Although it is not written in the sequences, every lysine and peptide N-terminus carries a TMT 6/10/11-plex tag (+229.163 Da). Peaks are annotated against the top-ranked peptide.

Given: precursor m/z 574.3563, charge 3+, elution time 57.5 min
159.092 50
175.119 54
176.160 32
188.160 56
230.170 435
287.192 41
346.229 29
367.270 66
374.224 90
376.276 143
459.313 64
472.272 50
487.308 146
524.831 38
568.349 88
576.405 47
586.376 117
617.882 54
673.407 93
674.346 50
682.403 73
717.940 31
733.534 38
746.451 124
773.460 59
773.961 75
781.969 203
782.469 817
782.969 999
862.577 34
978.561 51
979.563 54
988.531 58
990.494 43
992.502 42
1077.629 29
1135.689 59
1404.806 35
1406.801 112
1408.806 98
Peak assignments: 376.28 y1 +K; 733.53 y2 +K; 367.27 y2++; 862.58 y3 +E; 524.83 y4++ +W; 1135.69 y5 +S; 568.35 y5++; 617.88 y6++ +V; 717.94 y8++ +SI; 287.19 b1 +G; 374.22 b2 +S; 487.31 b3 +I; 586.38 b4 +V; 673.41 b5 +S; 988.53 b7 +WE; 346.23 a2; 459.31 a3; 159.09 W immonium; 230.17 cleaved tag
First choice: GSIVSWEKK
P(correct): 99%
PTMs: only the fixed ones
Molecular formula: C71[13C]12H136N15[15N]3O20
Precursor error: -1.2 ppm
Explained intensity: 35%
Source protein: dihydrolipoyllysine-residue acetyltransferase (Dlat, Q9VM14)

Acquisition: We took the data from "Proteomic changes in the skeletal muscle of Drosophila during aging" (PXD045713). This one is from Drosophila melanogaster. The sample was digested using trypsin. Acquisition details: instrument Orbitrap Fusion, fragmentation HCD.